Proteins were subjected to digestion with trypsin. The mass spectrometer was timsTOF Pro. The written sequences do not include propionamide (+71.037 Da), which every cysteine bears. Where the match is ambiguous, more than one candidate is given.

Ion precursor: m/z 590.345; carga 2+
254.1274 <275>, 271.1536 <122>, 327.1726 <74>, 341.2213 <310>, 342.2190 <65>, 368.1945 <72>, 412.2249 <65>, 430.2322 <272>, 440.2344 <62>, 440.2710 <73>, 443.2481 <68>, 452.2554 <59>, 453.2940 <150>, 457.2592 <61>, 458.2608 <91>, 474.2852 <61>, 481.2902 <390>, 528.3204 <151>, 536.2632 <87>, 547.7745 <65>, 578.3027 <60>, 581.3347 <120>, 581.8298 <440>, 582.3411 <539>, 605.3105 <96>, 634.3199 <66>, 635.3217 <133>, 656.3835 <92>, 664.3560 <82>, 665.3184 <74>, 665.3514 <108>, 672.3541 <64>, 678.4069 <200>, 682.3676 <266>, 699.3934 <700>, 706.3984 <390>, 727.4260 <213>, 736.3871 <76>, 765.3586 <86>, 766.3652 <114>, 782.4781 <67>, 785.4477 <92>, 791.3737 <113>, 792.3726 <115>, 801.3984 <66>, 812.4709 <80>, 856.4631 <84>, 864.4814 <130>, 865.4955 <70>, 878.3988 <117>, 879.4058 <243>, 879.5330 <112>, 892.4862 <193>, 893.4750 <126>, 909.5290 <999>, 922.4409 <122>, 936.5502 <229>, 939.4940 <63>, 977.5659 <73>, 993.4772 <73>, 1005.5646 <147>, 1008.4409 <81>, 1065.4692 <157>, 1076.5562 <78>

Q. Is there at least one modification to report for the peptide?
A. No, there is none to report.

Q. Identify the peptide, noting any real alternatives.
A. NRPIPQWIR
Est. probability: 0.99
Next best: none found

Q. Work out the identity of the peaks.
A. y7 at 909.5290 | y5 at 699.3934 | p-NH3++ at 581.8298 | b6 at 706.3984 | b4 at 481.2902 | b2-NH3 at 254.1274 | y5-NH3 at 682.3676 | a6 at 678.4069 | b7 at 892.4862 | a4 at 453.2940 | b8 at 1005.5646 | a7 at 864.4814 | b2 at 271.1536 | p-H2O++ at 581.3347 | y6 at 812.4709 | a8 at 977.5659 | y3-NH3 at 457.2592 | y3 at 474.2852

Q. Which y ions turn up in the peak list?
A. y3, y5, y6 and y7.